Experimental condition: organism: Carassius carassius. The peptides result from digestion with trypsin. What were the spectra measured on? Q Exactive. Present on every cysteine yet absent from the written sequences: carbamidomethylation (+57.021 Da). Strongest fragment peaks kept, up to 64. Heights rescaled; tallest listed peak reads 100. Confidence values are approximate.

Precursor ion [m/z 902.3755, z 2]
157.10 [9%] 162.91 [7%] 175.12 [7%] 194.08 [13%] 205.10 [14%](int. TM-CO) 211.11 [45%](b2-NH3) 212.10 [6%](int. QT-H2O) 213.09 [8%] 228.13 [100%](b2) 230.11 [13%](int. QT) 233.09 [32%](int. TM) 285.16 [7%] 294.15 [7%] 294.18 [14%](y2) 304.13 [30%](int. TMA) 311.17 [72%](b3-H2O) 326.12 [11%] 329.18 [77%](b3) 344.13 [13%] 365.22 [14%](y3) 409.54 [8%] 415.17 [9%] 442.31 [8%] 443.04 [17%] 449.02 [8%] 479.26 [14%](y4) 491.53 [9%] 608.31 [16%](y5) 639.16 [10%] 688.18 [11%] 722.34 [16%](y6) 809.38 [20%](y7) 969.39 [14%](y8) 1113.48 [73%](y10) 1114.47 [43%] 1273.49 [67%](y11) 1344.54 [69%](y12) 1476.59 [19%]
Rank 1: VQTMACGSCSNENAFK
Confidence: 99%
PTMs: only the fixed ones
Formula: C71H114N22O27S3
Calculated monoisotopic mass: 1802.7386 Da
Precursor error: -1.2 ppm
Matched intensity: 76%
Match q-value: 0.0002
Observed mass: 1802.736 Da